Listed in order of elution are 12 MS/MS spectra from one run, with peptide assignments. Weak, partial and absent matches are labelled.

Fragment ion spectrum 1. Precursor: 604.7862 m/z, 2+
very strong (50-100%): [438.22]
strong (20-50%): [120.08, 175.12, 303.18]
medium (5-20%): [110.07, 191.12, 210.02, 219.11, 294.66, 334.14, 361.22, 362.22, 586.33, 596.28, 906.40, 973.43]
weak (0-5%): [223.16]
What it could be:
- FADASEREQR 90%
Precursor error: -0.3 ppm | Share of listed intensity explained: 81% | From protein: Co-chaperone protein HscB homolog (hscB, Q88PK5)
Fragment matches:
ion	m/z
y7++	438.22
y2	303.18
y1	175.12
Imm-F	120.08
a2	191.12
b8	906.40
precursor-NH3++	596.28
y8-NH3	973.43
b3	334.14
b2	219.11

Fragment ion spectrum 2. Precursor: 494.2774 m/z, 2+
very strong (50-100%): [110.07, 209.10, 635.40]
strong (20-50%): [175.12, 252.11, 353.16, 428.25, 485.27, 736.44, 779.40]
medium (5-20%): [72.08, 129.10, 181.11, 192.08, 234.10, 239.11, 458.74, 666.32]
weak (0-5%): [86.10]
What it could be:
- GGHTPHILR 90%
Precursor error: -0.8 ppm | Share of listed intensity explained: 72% | From protein: Propionyl-CoA:succinate CoA transferase (scpC, Q88RH5)
Fragment matches:
ion	m/z
y5	635.40
Imm-H	110.07
precursor-H2O++	485.27
b3	252.11
y1	175.12
y7-H2O++	428.25
b4	353.16
y6	736.44
internal HT	239.11
b3-H2O	234.10
Imm-L/I	86.10

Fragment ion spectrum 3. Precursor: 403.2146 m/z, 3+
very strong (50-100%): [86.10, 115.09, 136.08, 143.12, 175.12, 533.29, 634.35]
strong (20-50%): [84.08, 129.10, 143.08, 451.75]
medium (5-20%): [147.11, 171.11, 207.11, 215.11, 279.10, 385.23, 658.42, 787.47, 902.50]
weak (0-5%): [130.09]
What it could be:
- AAYDEAAKGLAK 90%
Precursor error: -2.1 ppm | Share of listed intensity explained: 82% | From protein: Phosphoenolpyruvate carboxykinase (ATP) (pckA, A5VX32)
Fragment matches:
ion	m/z
Imm-Y	136.08
internal GL-CO	143.12
a2	115.09
y10++	533.29
Imm-L/I	86.10
y1-H2O	129.10
b2	143.08
Imm-K-NH3	84.08
y9++	451.75
y9	902.50
y1	147.11
internal GL	171.11
internal YD	279.10
y7	658.42
y8-H2O++	385.23
y8	787.47
y1-NH3	130.09

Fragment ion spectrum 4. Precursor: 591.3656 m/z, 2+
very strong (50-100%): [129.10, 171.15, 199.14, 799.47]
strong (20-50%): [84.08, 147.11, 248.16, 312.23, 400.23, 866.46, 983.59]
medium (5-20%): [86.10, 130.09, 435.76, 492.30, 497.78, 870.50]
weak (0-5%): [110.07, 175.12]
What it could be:
- VVLAPNKEALK 90%
Precursor error: -1.1 ppm | Share of listed intensity explained: 86% | From protein: Chromosome partitioning protein ParA (PP_0693, Q88Q05)
Fragment matches:
ion	m/z
y1-H2O	129.10
b2	199.14
a2	171.15
y7	799.47
y1	147.11
y9	983.59
Imm-K-NH3	84.08
b3	312.23
y7++	400.23
y8	870.50
y9++	492.30
Imm-L/I	86.10
y1-NH3	130.09
y8++	435.76

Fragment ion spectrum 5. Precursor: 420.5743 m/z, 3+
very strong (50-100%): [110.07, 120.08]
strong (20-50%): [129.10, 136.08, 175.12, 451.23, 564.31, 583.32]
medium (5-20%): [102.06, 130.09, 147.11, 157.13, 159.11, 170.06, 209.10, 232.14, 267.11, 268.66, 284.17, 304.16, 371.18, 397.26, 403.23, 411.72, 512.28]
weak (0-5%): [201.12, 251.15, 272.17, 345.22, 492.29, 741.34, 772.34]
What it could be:
- LAHELLADLHK 99%
Precursor error: -1.8 ppm | Share of listed intensity explained: 55% | From protein: DNA gyrase subunit A (gyrA, Q88M08)
Fragment matches:
ion	m/z
Imm-H	110.07
y1-H2O	129.10
b5	564.31
y5	583.32
b4	451.23
y2	284.17
y1	147.11
a2	157.13
Imm-E	102.06
internal AH	209.10
y3	397.26
y1-NH3	130.09
y4	512.28
internal HE	267.11
internal LH	251.15

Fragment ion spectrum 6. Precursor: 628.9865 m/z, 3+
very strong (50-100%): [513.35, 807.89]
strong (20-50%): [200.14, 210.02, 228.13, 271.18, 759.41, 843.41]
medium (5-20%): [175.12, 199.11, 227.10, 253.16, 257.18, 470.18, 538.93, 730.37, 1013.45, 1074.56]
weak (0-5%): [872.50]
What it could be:
- AKAPEQDASDLMDPLKR 90%
Precursor error: -1.8 ppm | Share of listed intensity explained: 85% | From protein: Na(+)/H(+) antiporter NhaA 2 (nhaA2, Q88FW9)
Fragment matches:
ion	m/z
y4	513.35
y14++	807.89
b2	200.14
y15++	843.41
y6	759.41
b3	271.18
y4++	257.18
y1	175.12
y9	1074.56
b10	1013.45
y14+++	538.93
b3-H2O	253.16
internal PEQD	470.18
internal PE-CO	199.11
internal PE	227.10
y7	872.50

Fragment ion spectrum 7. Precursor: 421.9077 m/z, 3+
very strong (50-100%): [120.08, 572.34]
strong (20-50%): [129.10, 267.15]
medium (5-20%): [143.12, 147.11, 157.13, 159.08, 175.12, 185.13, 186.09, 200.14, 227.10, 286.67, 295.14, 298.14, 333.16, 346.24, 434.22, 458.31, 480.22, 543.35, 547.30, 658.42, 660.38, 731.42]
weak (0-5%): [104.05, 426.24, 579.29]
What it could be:
- FFGQVLPEAKK 99%
Precursor error: -0.8 ppm | Share of listed intensity explained: 70% | From protein: 3-hydroxydecanoyl-[acyl-carrier-protein] dehydratase (fabA, Q88FC4)
Fragment matches:
ion	m/z
Imm-F	120.08
y5	572.34
y1-H2O	129.10
a2	267.15
internal GQ	186.09
internal AK	200.14
b4	480.22
b2	295.14
y5++	286.67
y1	147.11
internal PEA	298.14
y3	346.24
internal FGQ	333.16
internal PE	227.10
internal PEAK	426.24
b5	579.29

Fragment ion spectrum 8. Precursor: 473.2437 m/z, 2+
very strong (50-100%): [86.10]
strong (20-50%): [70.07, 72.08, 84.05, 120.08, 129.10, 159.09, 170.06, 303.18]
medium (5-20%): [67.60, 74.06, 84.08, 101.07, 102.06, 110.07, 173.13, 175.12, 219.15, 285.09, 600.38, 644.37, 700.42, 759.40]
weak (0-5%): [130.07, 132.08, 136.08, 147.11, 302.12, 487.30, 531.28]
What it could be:
- WDLLDQR 95%
- WDLLNER 5%
Precursor error: +1.3 ppm | Share of listed intensity explained: 49% | From protein: Outer membrane ferric siderophore receptor (PP_0861, Q88PI9)
Fragment matches for the first candidate:
ion	m/z
Imm-L/I	86.10
Imm-W	159.09
y2	303.18
Imm-Q-NH3	84.05
y1	175.12
y5	644.37
y6	759.40
Imm-Q	101.07
y4	531.28

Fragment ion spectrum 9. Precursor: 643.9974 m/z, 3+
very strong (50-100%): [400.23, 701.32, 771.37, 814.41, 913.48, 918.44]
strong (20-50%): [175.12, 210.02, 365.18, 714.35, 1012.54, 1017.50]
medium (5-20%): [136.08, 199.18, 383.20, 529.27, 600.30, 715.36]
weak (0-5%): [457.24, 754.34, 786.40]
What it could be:
- HYELTGLVVFGNAEPQR 99%
Precursor error: -2.1 ppm | Share of listed intensity explained: 88% | From protein: Uncharacterized protein (PP_1795, Q88LY1)
Fragment matches:
ion	m/z
y7	771.37
b7	814.41
b8	913.48
y8	918.44
y3	400.23
b6	701.32
b9	1012.54
y6	714.35
y9	1017.50
y1	175.12
y4	529.27
Imm-Y	136.08
y5	600.30
y3-NH3	383.20
b8++	457.24
y7-NH3	754.34

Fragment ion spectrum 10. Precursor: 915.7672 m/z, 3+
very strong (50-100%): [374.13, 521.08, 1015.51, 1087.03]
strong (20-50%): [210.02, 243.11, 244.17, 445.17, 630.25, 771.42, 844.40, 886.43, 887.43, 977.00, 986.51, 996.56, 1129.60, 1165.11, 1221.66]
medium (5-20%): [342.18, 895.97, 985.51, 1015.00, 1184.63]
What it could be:
- [Gln->pyro-Glu]-QFDAQGYYYSAEQSKPDHLVFLR 90%
Precursor error: -2.7 ppm | Share of listed intensity explained: 34% | From protein: UPF0246 protein PP_1289 (PP_1289, Q88NC3)
Fragment matches:
ion	m/z
y18++	1087.03
b3	374.13
b6	630.25
y16++	977.00
y8	996.56
b4	445.17

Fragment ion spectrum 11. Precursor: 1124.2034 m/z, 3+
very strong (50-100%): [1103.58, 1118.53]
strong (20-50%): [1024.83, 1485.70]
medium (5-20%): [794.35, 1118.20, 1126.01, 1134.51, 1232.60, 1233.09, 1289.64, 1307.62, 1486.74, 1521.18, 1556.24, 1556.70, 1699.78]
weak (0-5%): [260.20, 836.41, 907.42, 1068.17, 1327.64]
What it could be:
- AVENGADHIDTAISSFAWGTSHPGTESMVAALK 60%
Fragment matches:
ion	m/z
y11	1103.58
precursor-NH3+++	1118.53
b17	1699.78
b22-NH3++	1126.01
precursor-H2O+++	1118.20
b22++	1134.51
b13-H2O	1289.64
y24++	1232.60
b8	794.35
b13	1307.62
y13	1327.64
y2	260.20
b9	907.42
y16++	836.41

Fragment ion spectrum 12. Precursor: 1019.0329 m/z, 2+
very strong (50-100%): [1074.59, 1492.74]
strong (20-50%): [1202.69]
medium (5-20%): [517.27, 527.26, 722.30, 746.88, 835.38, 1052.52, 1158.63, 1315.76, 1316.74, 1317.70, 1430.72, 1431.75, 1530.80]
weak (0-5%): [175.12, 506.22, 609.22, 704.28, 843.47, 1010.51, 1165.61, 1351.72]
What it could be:
- SGADDYLLKPFALSELAAR 65%
- SGADDYLIKPFALSELAAR 25%
Fragment matches for the first candidate:
ion	m/z
y10	1074.59
y11	1202.69
y12	1315.76
b7	722.30
b8	835.38
b7-H2O	704.28
b6	609.22
precursor-NH3++	1010.51
y1	175.12

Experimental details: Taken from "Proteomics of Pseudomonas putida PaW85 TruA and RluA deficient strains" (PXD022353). Sample: Pseudomonas putida KT2440. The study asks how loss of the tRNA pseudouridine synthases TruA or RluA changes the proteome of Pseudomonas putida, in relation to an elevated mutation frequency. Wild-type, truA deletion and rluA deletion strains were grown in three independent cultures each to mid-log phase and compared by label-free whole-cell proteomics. Recorded for this sample: strain: PaW85 (KT2440 isogenic); material: whole cells; genotype: rluA deletion; medium: M9 glucose + casamino acids; time: mid-log phase. Digestion protease: trypsin. The instrument was LTQ Orbitrap XL.